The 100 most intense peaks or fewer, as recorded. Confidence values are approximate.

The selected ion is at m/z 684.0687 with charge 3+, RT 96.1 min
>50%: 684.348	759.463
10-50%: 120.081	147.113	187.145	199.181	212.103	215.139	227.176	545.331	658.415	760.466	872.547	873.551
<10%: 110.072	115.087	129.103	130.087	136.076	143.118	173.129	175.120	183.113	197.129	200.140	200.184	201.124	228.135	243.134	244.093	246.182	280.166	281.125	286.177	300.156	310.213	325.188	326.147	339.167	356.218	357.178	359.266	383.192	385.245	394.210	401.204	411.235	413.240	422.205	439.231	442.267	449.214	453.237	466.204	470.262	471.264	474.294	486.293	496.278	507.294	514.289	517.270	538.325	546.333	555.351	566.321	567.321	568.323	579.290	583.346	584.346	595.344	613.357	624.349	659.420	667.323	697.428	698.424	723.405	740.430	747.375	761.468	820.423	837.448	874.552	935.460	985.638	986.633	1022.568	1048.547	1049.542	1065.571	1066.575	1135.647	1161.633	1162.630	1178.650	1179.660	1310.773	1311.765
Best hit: ILENLR(+0.98)GGPNIITLADIVK
Certainty: fairly confident, 95%
Other possibilities: ILEN(+0.98)LRGGPNIITLADIVK (doubtful, 5%)
Positional isomers that this scan does not fully resolve.
Modifications: citrullination on R6
Chemical formula: C92H160N24O28
Monoisotopic mass: 2049.1834 Da
Precursor error: +0.4 ppm
Intensity explained: 65%
Cleavages seen: 14 of 18
Observed mass: 2049.184 Da
Peak identities (top candidate): 129.10 is y1-H2O+, 130.09 is y1-NH3+, 147.11 is y1+, 187.15 is int IT-CO, 197.13 is int IT-H2O, 199.18 is a2+, 200.14 is int NL-CO, 200.18 is a2+ M+1, 212.10 is int PN, 215.14 is int IT, 227.18 is b2+, 228.14 is int NL, 243.13 is int LE, 244.09 is int EN, 246.18 is y2+, 286.18 is int TLA, 300.16 is int LAD, 325.19 is int PNI, 326.15 is int GGPN, 339.17 is int LEN-H2O, 356.22 is b3+, 357.18 is int LEN, 359.27 is y3+, 401.20 is int TLAD, 413.24 is int LADI, 442.27 is a4+, 453.24 is b4-NH3+, 470.26 is b4+, 471.26 is b4+ M+1, 474.29 is y4+, 545.33 is y5+, 546.33 is y5+ M+1, 555.35 is a5+, 566.32 is b5-NH3+, 583.35 is b5+, 584.35 is b5+ M+1, 658.42 is y6+, 659.42 is y6+ M+1, 723.41 is b6-NH3+, 740.43 is b6+, 759.46 is y7+, 760.47 is y7+ M+1, 761.47 is y7+ M+2, 837.45 is b8-NH3+, 872.55 is y8+, 873.55 is y8+ M+1, 874.55 is y8+ M+2, 985.64 is y9+, 986.63 is y9+ M+1, 1048.55 is b10-NH3+, 1049.54 is b10-NH3+ M+1, 1065.57 is b10+, 1066.58 is b10+ M+1, 1161.63 is b11-NH3+, 1162.63 is b11-NH3+ M+1, 1178.65 is b11+, 1179.66 is b11+ M+1, 1310.77 is y13+, 1311.77 is y13+ M+1

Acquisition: Source organism: Homo sapiens. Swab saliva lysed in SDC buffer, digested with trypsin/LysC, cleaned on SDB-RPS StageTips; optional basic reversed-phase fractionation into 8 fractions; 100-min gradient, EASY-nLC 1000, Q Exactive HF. Sample details: material: saliva; clinical group: healthy; fraction: 2. Digestion: trypsin. Precursors were fragmented using HCD.